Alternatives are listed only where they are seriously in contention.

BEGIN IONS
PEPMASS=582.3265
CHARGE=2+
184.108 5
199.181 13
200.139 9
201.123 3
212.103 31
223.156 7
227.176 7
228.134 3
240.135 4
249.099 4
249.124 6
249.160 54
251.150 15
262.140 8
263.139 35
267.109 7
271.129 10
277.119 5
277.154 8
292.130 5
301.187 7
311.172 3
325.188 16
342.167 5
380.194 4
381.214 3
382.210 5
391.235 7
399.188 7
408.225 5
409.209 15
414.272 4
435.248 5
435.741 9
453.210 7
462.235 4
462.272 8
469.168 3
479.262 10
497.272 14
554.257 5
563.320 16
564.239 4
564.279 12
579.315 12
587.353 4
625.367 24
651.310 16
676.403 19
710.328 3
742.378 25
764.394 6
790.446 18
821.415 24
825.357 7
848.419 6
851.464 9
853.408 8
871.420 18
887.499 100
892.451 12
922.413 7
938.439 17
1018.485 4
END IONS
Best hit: YIPNLTAKPF (confidence 0.99)
PTMs: none
Chemical formula: C57H86N12O14
Precursor mass error: -0.2 ppm
Matched intensity: 46%
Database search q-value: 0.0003
Source protein: Fatty acid synthase subunit beta (FAS1, P07149)
Protein positions: 2010-2019
Organism: Saccharomyces cerevisiae
Precursor neutral mass: 1162.638 Da
Cleavage: one end was not made by the enzyme
Annotated peaks: [(887.499, "y(8)"), (249.160, "a(2)"), (263.139, "y(2)"), (625.367, "int PNLTAK"), (676.403, "y(6)"), (790.446, "y(7)"), (563.320, "y(5)"), (325.188, "int IPN"), (497.272, "int PNLTA"), (435.741, "y(8)-NH3(2+)"), (277.154, "b(2)"), (462.272, "y(4)"), (391.235, "y(3)"), (301.187, "int TAK"), (435.248, "y(8)-H2O(2+)"), (414.272, "int LTAK")]

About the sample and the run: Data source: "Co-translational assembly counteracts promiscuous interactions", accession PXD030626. Species: Saccharomyces cerevisiae. Sample details: material: affinity pull-down eluate. The protein sample was treated with trypsin for digestion. For these measurements the instrument was Orbitrap Fusion Lumos. Where isotope peaks gave a fragment's charge, it was converted to its singly charged m/z.